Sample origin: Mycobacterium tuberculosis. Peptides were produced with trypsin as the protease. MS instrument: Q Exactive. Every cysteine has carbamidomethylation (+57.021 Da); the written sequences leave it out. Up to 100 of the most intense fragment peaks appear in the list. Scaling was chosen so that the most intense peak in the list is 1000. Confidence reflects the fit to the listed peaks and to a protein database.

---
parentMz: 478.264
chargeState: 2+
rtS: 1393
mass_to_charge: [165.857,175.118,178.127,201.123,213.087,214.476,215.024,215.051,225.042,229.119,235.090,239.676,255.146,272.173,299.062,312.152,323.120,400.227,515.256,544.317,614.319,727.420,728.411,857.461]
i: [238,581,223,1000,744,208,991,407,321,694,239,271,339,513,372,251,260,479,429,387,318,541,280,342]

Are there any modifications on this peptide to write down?
No, none.

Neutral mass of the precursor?
Taking the proton mass 1.00728 off the m/z and then multiplying by 2 gives 954.513 Da.

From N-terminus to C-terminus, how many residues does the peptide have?
It has 8 residues.

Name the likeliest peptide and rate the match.
VELVDQPR (99%)

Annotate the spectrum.
- 175.118: y1
- 272.173: y2
- 400.227: y3
- 515.256: y4
- 614.319: y5
- 727.420: y6
- 229.119: b2
- 255.146: y2-NH3
- 201.123: a2